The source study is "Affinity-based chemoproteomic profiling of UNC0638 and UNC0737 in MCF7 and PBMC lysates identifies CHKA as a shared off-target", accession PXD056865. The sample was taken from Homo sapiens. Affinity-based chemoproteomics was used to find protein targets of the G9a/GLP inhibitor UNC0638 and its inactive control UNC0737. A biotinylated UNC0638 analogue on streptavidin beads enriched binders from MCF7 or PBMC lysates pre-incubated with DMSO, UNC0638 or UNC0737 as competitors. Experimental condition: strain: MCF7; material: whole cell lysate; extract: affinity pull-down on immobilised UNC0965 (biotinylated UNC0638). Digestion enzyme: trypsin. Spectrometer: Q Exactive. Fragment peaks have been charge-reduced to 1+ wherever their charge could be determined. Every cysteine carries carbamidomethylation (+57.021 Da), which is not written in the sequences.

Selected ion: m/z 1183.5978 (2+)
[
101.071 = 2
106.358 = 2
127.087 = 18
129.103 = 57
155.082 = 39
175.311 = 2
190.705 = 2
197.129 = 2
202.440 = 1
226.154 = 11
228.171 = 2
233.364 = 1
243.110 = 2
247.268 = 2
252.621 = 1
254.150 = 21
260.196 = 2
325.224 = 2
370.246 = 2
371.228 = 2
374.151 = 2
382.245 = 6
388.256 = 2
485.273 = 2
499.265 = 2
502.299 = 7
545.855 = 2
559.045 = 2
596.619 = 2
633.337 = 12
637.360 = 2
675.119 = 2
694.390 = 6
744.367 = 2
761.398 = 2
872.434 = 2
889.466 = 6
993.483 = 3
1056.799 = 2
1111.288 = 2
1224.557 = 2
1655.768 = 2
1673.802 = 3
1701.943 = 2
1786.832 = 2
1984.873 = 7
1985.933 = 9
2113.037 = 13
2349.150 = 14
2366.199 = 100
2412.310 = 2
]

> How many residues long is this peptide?
Peptide length = 24 residues.

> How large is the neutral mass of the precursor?
Subtract 1.00728 from the m/z and multiply the result by 2: 2365.181 Da.

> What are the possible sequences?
{"GPVKPTGGPGGGGTQTQQQMNQLK": "99%"}

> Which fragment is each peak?
y2 260.196; y3 388.256; y4 502.299; y5 633.337; y6 761.398; y7 889.466; y21 2113.037; b2 155.082; b3 254.150; b4 382.245; b7 637.360; b8 694.390; y1-H2O 129.103; y3-H2O 370.246; y3-NH3 371.228; y4-NH3 485.273; y6-NH3 744.367; y7-NH3 872.434; y16-NH3 1655.768; a2 127.087; a3 226.154; precursor 2366.199; internal PV 197.129; internal VK 228.171; internal NQ 243.110; internal PVK 325.224; internal QMN 374.151; imm(Q) 101.071

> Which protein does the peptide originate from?
Probable ATP-dependent RNA helicase DDX6 (DDX6, P26196), residues 23 to 46.